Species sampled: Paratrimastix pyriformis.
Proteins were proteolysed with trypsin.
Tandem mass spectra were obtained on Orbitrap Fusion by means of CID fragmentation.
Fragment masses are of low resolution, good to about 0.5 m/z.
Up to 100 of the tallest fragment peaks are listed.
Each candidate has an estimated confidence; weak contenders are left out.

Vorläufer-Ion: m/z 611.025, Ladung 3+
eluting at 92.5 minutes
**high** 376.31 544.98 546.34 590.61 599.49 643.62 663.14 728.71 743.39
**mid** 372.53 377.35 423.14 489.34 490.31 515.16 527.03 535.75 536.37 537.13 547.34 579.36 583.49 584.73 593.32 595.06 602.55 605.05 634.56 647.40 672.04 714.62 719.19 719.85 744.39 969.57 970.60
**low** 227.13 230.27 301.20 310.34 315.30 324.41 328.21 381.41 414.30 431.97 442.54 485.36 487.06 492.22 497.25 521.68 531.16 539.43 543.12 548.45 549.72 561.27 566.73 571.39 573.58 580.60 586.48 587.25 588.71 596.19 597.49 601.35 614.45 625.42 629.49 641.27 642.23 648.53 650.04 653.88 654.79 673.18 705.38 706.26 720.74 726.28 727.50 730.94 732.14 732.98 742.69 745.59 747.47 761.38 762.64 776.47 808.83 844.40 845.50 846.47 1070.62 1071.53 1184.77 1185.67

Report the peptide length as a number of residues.
13 residues long.

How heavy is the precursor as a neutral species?
1830.053 Da, calculated as (m/z − 1.00728) × 3.

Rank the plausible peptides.
(tmt)-ALTVEPETNTGIK(tmt)
Confidence: high, 99%

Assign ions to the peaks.
m/z 728.71: b12++
m/z 376.31: y1
m/z 643.62: b10++
m/z 663.14: b11-H2O++
m/z 743.39: b5
m/z 546.34: y3
m/z 544.98: y8++
m/z 744.39: b5 isotope
m/z 535.75: b8++ or y8-H2O++
m/z 672.04: b11++
m/z 489.34: y2
m/z 423.14: y6-H2O++ or y6-NH3++
m/z 593.32: b9++
m/z 377.35: y1 isotope
m/z 719.85: b12-H2O++ or b12-NH3++
m/z 634.56: b10-H2O++
m/z 547.34: y3 isotope
m/z 605.05: precursor-H2O+++
m/z 527.03: b8-H2O++
m/z 647.40: y4
m/z 969.57: b7
m/z 490.31: y2 isotope
m/z 970.60: b7 isotope
m/z 648.53: y4 isotope
m/z 431.97: y6++
m/z 485.36: b7++
m/z 761.38: y5
m/z 629.49: y4-H2O
m/z 414.30: b2

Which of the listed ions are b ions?
b2, b5, b7, b9, b10, b11 and b12.

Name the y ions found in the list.
y1, y2, y3, y4, y5, y6 and y8.